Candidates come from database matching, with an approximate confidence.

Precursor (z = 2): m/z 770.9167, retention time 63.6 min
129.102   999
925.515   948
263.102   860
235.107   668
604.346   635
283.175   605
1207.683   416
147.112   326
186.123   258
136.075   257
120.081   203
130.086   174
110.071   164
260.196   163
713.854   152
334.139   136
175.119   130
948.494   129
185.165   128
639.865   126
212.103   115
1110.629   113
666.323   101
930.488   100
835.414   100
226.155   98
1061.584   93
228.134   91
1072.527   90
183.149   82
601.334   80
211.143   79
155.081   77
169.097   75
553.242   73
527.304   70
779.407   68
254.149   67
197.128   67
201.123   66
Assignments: y1 = 147.11, y2 = 260.20, y4 = 601.33, y7 = 925.52, y8^2 = 527.30, y9 = 1110.63, y10 = 1207.68, y10^2 = 604.35, y11^2 = 639.87, b2 = 263.10, b3 = 334.14, y1-H2O = 129.10, y1-NH3 = 130.09, a2 = 235.11, internal PG = 155.08, internal AP = 169.10, internal PL-CO = 183.15, internal GK = 186.12, internal PL = 211.14, internal KP = 226.16, internal LN = 228.13, internal PGK = 283.18, internal PLNC[+125.0477] = 553.24, internal PLNC[+125.0477]I = 666.32, internal PLNC[+125.0477]II = 779.41, immonium F = 120.08
Matches:
#1 DFAPGKPLNC[+125.0477]IIK: almost certain, 99%
Chemical formula: C71H113N17O19S
Calculated mass: 1539.8119 Da
Error: +4.5 ppm
Matched intensity: 82%
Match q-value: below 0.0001
Taxon: Rattus norvegicus
Residues whose order the peaks leave open: D1-F2, P7-N9, C10-I11

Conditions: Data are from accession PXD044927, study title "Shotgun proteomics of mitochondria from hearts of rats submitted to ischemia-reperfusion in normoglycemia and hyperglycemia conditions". The sample derives from Rattus norvegicus. Sample conditions: material: cardiac mitochondria; treatment: ex vivo ischemia-reperfusion; medium: hyperglycemic Krebs-Henseleit buffer. Enzyme used for proteolysis: trypsin. Acquisition instrument: Q Exactive HF.